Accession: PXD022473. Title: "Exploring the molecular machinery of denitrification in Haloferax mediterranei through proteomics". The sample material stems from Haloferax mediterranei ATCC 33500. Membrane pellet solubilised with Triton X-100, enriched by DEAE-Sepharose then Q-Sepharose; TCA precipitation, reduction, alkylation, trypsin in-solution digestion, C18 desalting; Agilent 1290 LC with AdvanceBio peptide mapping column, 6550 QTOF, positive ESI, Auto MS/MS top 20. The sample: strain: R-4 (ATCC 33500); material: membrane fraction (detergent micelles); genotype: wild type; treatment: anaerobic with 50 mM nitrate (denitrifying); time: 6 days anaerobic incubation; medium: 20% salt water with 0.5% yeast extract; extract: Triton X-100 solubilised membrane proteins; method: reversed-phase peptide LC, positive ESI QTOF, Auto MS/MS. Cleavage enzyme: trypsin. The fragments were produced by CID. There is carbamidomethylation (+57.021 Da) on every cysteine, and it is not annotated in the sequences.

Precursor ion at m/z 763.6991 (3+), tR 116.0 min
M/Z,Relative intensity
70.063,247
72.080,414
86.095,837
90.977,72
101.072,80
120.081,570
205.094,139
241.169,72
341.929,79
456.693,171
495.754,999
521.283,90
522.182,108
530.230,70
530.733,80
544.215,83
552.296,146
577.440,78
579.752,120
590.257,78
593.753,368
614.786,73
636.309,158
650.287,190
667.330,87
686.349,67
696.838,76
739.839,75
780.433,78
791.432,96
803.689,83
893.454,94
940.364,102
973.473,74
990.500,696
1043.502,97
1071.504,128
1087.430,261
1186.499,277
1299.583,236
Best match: FGDSDADPLFVLPGLSDAFQR with a sodium ion in place of a proton (+21.982 Da); the site is not settled
Estimated confidence: 0.90
Species: Haloferax mediterranei
Peak assignments:
521.283  y4
636.309  y5
893.454  y8
990.500  y9
495.754  y9++
552.296  y10++
780.433  y14++
1071.504  y20++
205.094  b2
522.182  b5
940.364  b9
1087.430  b10
1186.499  b11
1299.583  b12
973.473  y9-NH3
70.063  immonium P
72.080  immonium V
86.095  immonium L/I
101.072  immonium Q
120.081  immonium F